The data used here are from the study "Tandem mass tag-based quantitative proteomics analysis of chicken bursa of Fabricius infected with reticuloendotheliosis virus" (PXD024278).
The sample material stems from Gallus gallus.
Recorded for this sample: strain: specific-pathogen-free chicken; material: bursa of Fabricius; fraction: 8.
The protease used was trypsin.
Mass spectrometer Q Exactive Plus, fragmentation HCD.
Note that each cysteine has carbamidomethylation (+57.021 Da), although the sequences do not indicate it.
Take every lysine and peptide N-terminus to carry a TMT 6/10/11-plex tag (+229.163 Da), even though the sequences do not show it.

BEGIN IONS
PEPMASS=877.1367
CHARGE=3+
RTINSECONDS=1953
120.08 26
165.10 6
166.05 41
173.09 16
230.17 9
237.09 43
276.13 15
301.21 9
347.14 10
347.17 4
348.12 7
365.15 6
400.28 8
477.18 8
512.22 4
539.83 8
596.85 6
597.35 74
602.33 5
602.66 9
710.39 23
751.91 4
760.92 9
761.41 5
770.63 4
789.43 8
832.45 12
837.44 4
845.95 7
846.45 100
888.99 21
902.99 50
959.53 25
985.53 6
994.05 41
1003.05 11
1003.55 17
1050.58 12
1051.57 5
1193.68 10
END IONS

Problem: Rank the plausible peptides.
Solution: AVTGYKDPETGNIISLFQAM[Oxidation]
Certainty: 0.99
Next best: nothing close

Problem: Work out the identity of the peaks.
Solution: imm F (120.08); y1 (166.05); y2-CH4SO (173.09); intact tag (230.17); y2 (237.09); FQ internal (276.13); b1 (301.21); y3-H2O (347.14); FQA internal (347.17); y3-NH3 (348.12); y3 (365.15); b2 (400.28); y4 (512.22); b6(2+) (539.83); b7(2+) (597.35); b9(2+) (710.39); b10-H2O(2+) (751.91); b10(2+) (760.92); y7-CH4SO (761.41); b11(2+) (789.43); b12-H2O(2+) (837.44); b12(2+) (846.45); b13(2+) (902.99); b14(2+) (959.53); b15-H2O(2+) (994.05); b15(2+) (1003.05); b15(2+) 13C (1003.55); b16-H2O(2+) (1050.58)